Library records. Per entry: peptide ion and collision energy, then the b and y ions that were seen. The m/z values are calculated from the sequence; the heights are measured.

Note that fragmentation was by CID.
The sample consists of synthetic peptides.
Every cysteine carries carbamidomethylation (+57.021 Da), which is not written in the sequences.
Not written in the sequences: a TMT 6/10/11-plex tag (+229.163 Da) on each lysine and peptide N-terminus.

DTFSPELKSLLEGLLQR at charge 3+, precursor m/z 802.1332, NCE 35
303.178: 0.01 y2+
345.197: 0.19 b1+
416.262: 0.04 y3+
446.245: 0.09 b2+
529.346: 0.03 y4+
586.367: 0.62 y5+
593.313: 0.16 b3+
680.345: 0.29 b4+
688.895: 0.38 b8++
693.438: 0.19 y10++
715.410: 0.16 y6+
732.411: 0.32 b9++
749.980: 1.00 y11++
777.398: 0.04 b5+
788.953: 0.30 b10++
814.501: 0.02 y12++
828.494: 0.20 y7+
845.495: 0.42 b11++
863.027: 0.54 y13++
906.441: 0.58 b6+
910.016: 0.96 b12++
938.527: 0.60 b13++
941.578: 0.13 y8+
980.077: 0.24 y15++
995.069: 0.50 b14++
1019.525: 0.08 b7+
1028.610: 0.30 y9+
1030.601: 0.67 y16++
1051.611: 0.27 b15++
1115.640: 0.45 b16++
1385.868: 0.02 y10+
1498.952: 0.01 y11+
1725.047: 0.01 y13+

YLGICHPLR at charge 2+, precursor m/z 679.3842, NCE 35
288.203: 0.06 y2+
385.256: 0.19 y3+
393.234: 0.61 b1+
483.271: 0.03 y8++
487.260: 0.28 b6++
506.318: 0.44 b2+
522.315: 0.28 y4+
535.786: 0.17 b7++
563.339: 0.44 b3+
592.328: 0.39 b8++
795.429: 0.25 y6+
836.454: 0.50 b5+
852.451: 1.00 y7+
965.535: 0.81 y8+
973.513: 0.64 b6+
1070.565: 0.06 b7+
1183.650: 0.33 b8+

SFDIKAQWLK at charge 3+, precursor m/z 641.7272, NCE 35
317.202: 0.03 b1+
376.276: 0.17 y1+
464.271: 0.03 b2+
489.360: 0.14 y2+
525.323: 0.13 b5++
560.842: 0.18 b6++
579.298: 0.49 b3+
616.400: 0.09 y6++
624.871: 0.33 b7++
672.942: 1.00 y7++
675.439: 0.15 y3+
692.382: 0.03 b4+
717.911: 0.16 b8++
730.456: 0.06 y8++
774.453: 0.09 b9++
803.498: 0.13 y4+
874.535: 0.17 y5+

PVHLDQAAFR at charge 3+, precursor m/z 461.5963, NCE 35
175.119: 0.08 y1+
282.179: 0.63 b3++
296.664: 0.04 y5++
322.187: 0.06 y2+
327.223: 0.03 b1+
338.721: 0.17 b4++
354.177: 0.01 y6++
393.224: 0.20 y3+
396.234: 1.00 b5++
410.719: 0.12 y7++
426.291: 0.50 b2+
479.249: 0.04 y8++
495.782: 0.25 b7++
528.783: 0.04 y9++
531.301: 0.13 b8++
563.350: 0.70 b3+
592.320: 0.40 y5+
604.835: 0.10 b9++
676.434: 0.05 b4+
707.347: 0.45 y6+
791.461: 0.03 b5+
820.431: 0.17 y7+

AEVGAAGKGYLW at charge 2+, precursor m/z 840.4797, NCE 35
301.207: 0.05 b1+
430.250: 0.17 b2+
529.318: 0.08 b3+
571.850: 0.11 b8++
586.340: 0.06 b4+
600.361: 0.09 b9++
657.377: 0.09 b5+
681.893: 1.00 b10++
728.414: 0.09 b6+
738.435: 0.61 b11++
785.435: 0.02 b7+
895.524: 0.02 y5+
952.545: 0.09 y6+
1023.582: 0.08 y7+
1094.620: 0.04 y8+
1151.641: 0.16 y9+
1250.709: 0.10 y10+
1362.778: 0.02 b10+
1379.752: 0.05 y11+

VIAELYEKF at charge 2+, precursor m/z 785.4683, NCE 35
329.239: 0.56 b1+
408.229: 0.01 y4++
442.323: 0.42 b2+
464.771: 0.01 y5++
513.360: 0.57 b3+
523.344: 0.68 y2+
529.292: 0.04 y6++
564.811: 0.04 y7++
621.353: 0.06 y8++
642.402: 0.89 b4+
652.387: 0.31 y3+
702.929: 1.00 b8++
755.486: 0.81 b5+
815.450: 0.64 y4+
918.550: 0.31 b6+
928.534: 0.61 y5+
1047.592: 0.43 b7+
1057.577: 0.41 y6+
1128.614: 0.73 y7+
1241.698: 0.92 y8+